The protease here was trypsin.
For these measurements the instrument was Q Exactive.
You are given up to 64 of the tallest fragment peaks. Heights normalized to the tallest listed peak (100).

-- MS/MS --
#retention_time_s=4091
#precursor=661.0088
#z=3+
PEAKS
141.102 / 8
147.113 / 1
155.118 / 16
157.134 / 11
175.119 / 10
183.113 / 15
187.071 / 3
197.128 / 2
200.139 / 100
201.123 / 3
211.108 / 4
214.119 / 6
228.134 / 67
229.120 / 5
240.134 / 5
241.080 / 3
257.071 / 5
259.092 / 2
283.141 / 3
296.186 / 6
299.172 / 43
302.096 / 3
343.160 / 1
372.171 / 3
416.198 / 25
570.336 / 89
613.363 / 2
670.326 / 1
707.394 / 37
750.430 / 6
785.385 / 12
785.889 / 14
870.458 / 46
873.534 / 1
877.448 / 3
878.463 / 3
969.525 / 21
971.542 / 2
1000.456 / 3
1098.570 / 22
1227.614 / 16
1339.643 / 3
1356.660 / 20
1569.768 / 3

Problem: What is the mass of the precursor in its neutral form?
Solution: Mass (neutral) 1980.005 Da, computed as (m/z − 1.00728) × 3.

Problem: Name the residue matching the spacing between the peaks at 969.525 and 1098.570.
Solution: The gap is 129.045, which matches glutamate (E), residue mass 129.043.

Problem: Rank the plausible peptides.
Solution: NIAIGGVQ[+0.9840]EEVYHPNALR (confident, 98%)

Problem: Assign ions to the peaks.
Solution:
| m/z | ion |
|---|---|
| 175.119 | y1 |
| 200.139 | a2 |
| 201.123 | internal-VQ[+0.9840]-CO |
| 211.108 | b2-NH3 |
| 214.119 | internal-GGV |
| 228.134 | b2 |
| 229.120 | internal-VQ[+0.9840] |
| 241.080 | internal-Q[+0.9840]E-H2O |
| 259.092 | internal-Q[+0.9840]E |
| 283.141 | internal-PNA |
| 299.172 | b3 |
| 343.160 | internal-GGVQ[+0.9840] |
| 570.336 | y5 |
| 707.394 | y6 |
| 785.385 | y14++ |
| 785.889 | y14++ 13C |
| 870.458 | y7 |
| 877.448 | y16++ |
| 969.525 | y8 |
| 1098.570 | y9 |
| 1227.614 | y10 |
| 1356.660 | y11 |
| 1569.768 | y14 |

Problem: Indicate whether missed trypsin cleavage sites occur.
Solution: No site was missed.